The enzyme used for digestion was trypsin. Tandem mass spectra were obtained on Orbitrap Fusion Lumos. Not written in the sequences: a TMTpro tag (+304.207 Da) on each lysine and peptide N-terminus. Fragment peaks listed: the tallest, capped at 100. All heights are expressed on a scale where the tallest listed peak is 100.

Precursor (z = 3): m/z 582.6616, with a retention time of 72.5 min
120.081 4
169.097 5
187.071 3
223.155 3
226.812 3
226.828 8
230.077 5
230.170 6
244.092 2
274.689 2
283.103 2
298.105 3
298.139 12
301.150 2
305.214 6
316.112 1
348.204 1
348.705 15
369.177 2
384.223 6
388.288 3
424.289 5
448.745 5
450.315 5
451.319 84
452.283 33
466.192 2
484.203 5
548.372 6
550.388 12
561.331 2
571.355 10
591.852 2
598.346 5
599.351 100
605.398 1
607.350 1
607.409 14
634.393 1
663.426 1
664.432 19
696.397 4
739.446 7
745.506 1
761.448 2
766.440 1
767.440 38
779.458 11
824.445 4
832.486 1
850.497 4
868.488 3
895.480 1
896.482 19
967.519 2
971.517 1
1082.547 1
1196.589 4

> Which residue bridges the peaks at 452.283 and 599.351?
Gap: 147.068 | Match: phenylalanine (F) | Residue mass: 147.068

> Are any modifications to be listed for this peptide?
Yes, list deamidation on N7.

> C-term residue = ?
Lysine, written K.

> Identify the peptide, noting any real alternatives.
FFPAEAN(+0.98)GGVK
Confidence in the match: 99%

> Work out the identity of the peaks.
imm. F at 120.08; int(PA) at 169.10; int(AN(+0.98)) at 187.07; int(N(+0.98)GG) at 230.08; int(AN(+0.98)G) at 244.09; int(EAN(+0.98)-H2O) at 298.11; int(PAE) at 298.14; tag ion at 305.21; int(EAN(+0.98)) at 316.11; int(PAEA) at 369.18; a1 at 424.29; y1 at 451.32; b1 at 452.28; int(PAEAN(+0.98)) at 484.20; y2 at 550.39; a2 at 571.36; b2 at 599.35; y3 at 607.41; y4 at 664.43; b3 at 696.40; a4 at 739.45; b4 at 767.44; y5 at 779.46; y6 at 850.50; a5 at 868.49; b5 at 896.48; b6 at 967.52; b7 at 1082.55; b9 at 1196.59

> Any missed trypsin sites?
Count: 0.

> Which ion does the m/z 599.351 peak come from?
m/z 599.351 corresponds to b2, i.e. the first 2 residues (FF), charge 1+.

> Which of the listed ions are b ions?
b1, b2, b3, b4, b5, b6, b7 and b9.

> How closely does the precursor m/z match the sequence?
The theoretical value, m/z 582.6621, yields a relative error of -0.9 ppm.